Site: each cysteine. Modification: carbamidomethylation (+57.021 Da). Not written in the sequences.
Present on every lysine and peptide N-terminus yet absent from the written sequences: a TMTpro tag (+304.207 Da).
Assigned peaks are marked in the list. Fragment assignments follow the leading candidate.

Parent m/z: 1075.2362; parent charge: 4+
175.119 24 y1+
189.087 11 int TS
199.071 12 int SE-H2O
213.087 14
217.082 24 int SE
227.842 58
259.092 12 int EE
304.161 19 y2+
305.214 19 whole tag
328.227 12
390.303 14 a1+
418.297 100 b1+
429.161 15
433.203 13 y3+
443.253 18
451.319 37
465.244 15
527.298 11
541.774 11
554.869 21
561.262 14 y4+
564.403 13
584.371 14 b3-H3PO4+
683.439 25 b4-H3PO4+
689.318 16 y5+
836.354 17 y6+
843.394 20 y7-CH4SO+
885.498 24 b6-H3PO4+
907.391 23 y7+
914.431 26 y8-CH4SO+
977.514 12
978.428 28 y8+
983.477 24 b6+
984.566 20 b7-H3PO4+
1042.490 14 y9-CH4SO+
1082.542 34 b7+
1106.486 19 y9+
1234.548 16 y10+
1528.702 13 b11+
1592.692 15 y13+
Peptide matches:
  LPS[Phospho]VSDVSEETLTSEAAM[Oxidation]ETDITEQQQAAM[Oxidation]QQEER [95%]
  LPSVS[Phospho]DVSEETLTSEAAM[Oxidation]ETDITEQQQAAM[Oxidation]QQEER [5%]
Mods: phosphorylation on S3, oxidation on M18 and oxidation on M30; Elemental formula: C165[13C]7H283N44[15N]2O75PS2; Theoretical neutral mass: 4296.9099 Da; Mass error: +1.3 ppm; Bond coverage: 15 of 34; From protein: Unconventional myosin-IXa (MYO9A, B2RTY4); Protein positions: 2300-2334; Protein's organism: Homo sapiens; Precursor neutral mass: 4296.916 Da; Stretches of unproven order: P2-D6, S8-T11, L12-I22, T23-Q25

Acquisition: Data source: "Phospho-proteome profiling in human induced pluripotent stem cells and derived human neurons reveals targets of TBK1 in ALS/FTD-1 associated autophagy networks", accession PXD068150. Sample: Homo sapiens. Recorded for this sample: method: TMTpro 18-plex, Orbitrap HCD MS2. Proteins were cut into peptides with trypsin. Fragmentation by HCD.